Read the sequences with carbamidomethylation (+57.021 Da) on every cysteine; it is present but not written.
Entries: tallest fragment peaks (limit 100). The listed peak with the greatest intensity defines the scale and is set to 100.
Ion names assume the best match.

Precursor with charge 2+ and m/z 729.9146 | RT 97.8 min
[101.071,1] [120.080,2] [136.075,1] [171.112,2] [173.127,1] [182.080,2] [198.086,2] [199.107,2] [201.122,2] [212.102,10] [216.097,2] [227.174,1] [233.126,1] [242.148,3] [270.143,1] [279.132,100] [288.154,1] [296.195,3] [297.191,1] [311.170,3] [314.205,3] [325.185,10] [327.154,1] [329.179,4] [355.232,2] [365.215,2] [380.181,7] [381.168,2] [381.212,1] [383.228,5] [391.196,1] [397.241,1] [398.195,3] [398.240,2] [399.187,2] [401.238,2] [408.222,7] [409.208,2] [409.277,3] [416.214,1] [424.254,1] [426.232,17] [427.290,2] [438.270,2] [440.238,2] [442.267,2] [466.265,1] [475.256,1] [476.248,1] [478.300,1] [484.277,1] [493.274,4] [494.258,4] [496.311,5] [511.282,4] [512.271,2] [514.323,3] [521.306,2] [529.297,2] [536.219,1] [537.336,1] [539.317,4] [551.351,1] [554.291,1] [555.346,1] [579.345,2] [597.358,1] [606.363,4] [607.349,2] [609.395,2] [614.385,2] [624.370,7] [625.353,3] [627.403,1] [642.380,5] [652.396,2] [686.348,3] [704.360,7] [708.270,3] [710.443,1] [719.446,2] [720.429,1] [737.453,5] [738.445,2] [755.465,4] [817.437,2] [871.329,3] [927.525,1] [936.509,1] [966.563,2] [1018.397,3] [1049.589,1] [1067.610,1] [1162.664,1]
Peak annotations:
* 182.08 = y1 +Y
* 279.13 = y2 +P
* 380.18 = y3 +T
* 704.36 = y6 +PNL
* 817.44 = y7 +L
* 216.10 = b2 +QS
* 329.18 = b3 +L
* 416.21 = b4 +S
* 529.30 = b5 +I
* 642.38 = b6 +L
* 755.47 = b7 +L
* 966.56 = b9 +PN
* 475.26 = y4-H2O
* 686.35 = y6-H2O
* 198.09 = b2-H2O
* 311.17 = b3-H2O
* 399.19 = b4-NH3
* 511.28 = b5-H2O
* 512.27 = b5-NH3
* 624.37 = b6-H2O
* 625.35 = b6-NH3
* 737.45 = b7-H2O
* 738.45 = b7-NH3
* 1162.66 = b11-H2O
* 101.07 = a1
* 614.39 = a6
* 171.11 = internal TP-CO
* 173.13 = internal SL-CO
* 199.11 = internal TP
* 201.12 = internal SL
* 212.10 = internal PN
* 227.17 = internal IL
* 270.14 = internal SLS-H2O
* 288.15 = internal SLS
* 296.20 = internal LSI-H2O
* 314.21 = internal LSI
* 325.19 = internal LPN
* 401.24 = internal SLSI
* 426.23 = internal PNLT
* 427.29 = internal LSIL
* 438.27 = internal LLPN
* 136.08 = imm Y
Peptide call: QSLSILLPNLTPY
Confidence in the match: 99%
Calculated mass: 1457.8130 Da | Precursor error: +1.1 ppm | Intensity explained: 69% | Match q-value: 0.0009 | Peptide ends: one end was not made by the enzyme

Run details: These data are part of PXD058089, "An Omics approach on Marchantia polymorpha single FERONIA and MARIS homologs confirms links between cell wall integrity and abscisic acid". Derived from Marchantia polymorpha. Conditions of this sample: run type: fraction series; material: thallus with rhizoids; pooled conditions: Tak-1, Tak-2, Mpfer-1, Mpmri-1; extract: strong cation exchange fractionation; fraction: SCX fraction 5. Cleavage enzyme: trypsin. For these measurements the instrument was Q Exactive Plus and fragmentation was done by HCD.